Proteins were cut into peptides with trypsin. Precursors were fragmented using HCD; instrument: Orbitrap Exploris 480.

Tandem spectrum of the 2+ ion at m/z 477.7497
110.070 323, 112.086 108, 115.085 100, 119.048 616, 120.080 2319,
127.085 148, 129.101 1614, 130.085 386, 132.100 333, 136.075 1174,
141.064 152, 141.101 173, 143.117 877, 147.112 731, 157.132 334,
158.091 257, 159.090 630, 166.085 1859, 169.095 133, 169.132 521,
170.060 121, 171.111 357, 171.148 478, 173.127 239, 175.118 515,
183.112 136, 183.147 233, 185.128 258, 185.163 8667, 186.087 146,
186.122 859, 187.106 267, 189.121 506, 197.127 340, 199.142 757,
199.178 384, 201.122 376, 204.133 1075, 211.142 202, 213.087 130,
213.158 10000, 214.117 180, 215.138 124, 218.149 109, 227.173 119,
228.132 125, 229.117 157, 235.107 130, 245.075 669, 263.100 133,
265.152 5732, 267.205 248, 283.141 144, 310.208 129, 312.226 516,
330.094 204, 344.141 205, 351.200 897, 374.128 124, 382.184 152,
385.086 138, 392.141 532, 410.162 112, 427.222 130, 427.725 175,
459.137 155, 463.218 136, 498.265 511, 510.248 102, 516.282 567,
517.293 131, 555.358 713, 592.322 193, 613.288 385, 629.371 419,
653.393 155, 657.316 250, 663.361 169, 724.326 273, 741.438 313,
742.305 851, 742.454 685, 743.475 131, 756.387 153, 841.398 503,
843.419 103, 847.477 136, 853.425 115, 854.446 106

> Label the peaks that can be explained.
[(147.112, "y1+"), (204.133, "y2+"), (351.200, "y3+"), (498.265, "y4+"), (613.288, "y5+"), (841.398, "y7+"), (213.158, "b2+"), (129.101, "y1-H2O+"), (130.085, "y1-NH3+"), (186.122, "y2-H2O+"), (187.106, "y2-NH3+"), (724.326, "y6-H2O+"), (185.163, "a2+"), (201.122, "int(VE-CO)"), (229.117, "int(VE)"), (235.107, "int(DF-CO)"), (245.075, "int(ED)"), (263.100, "int(DF)"), (344.141, "int(VED)"), (374.128, "int(EDF-H2O)"), (392.141, "int(EDF)"), (120.080, "immonium F")]

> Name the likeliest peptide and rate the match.
LVEDFFGK (99%)

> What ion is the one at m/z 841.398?
m/z 841.398 = y7+; the last 7 residues (VEDFFGK), charge 1+.

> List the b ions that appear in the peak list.
b2.

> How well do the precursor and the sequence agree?
Error in ppm: -1.0 (calculated m/z 477.7502).

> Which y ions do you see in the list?
y1, y2, y3, y4, y5 and y7.